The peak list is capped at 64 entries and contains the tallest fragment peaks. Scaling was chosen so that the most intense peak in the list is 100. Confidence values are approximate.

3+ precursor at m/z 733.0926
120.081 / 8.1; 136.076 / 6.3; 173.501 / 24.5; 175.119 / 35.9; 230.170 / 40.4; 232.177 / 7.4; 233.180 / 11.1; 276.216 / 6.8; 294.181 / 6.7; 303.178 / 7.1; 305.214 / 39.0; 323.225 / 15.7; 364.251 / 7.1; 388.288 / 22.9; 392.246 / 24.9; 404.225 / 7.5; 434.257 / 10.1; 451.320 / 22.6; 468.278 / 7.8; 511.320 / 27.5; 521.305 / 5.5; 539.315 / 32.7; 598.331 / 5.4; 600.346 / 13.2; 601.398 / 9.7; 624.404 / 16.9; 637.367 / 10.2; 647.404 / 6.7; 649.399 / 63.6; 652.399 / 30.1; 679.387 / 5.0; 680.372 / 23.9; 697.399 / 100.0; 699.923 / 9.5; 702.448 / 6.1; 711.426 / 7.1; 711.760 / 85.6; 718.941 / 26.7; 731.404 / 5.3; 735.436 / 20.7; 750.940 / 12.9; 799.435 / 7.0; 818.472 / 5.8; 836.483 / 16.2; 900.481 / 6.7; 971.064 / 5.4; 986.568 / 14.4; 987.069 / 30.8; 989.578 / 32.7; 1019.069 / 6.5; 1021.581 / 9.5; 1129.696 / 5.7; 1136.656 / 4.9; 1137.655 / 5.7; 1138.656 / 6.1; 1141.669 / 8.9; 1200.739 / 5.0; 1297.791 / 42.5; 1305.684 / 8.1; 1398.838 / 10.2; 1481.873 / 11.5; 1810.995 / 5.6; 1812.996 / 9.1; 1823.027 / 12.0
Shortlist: {"(tmtpro)-SFLM(ox)TPAK(tmtpro)PPVTQR": 0.99}
Modified residues: a TMTpro tag on the N-terminus, oxidation on M4 and a TMTpro tag on K8; Elemental formula: C87[13C]14H167N21[15N]4O26S; Explained intensity: 64%; Bonds covered: 12 of 13
Identified fragments: 120.08 imm(F), 175.12 y(1), 294.18 PPV internal, 303.18 y(2), 305.21 cleaved tag, 364.25 a(1), 392.25 b(1), 404.23 y(3), 511.32 a(2), 521.31 b(2)-H2O, 539.32 b(2), 600.35 y(5), 601.40 PAK(tmtpro) internal, 624.40 a(3), 649.40 y(9)++, 652.40 b(3), 679.39 y(6)-H2O, 680.37 y(6)-NH3, 697.40 y(6), 699.92 y(10)++, 702.45 TPAK(tmtpro) internal, 711.76 precursor-CH4SO+++, 735.44 b(4)-CH4SO, 750.94 b(8)++, 799.44 b(4), 836.48 b(5)-CH4SO, 900.48 b(5), 1129.70 y(7), 1200.74 y(8), 1297.79 y(9), 1398.84 y(10), 1481.87 y(11)-CH4SO

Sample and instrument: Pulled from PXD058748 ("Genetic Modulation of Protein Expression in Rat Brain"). The analysed material came from Rattus norvegicus. Cleaved with trypsin. Which instrument and fragmentation? Orbitrap Fusion and HCD.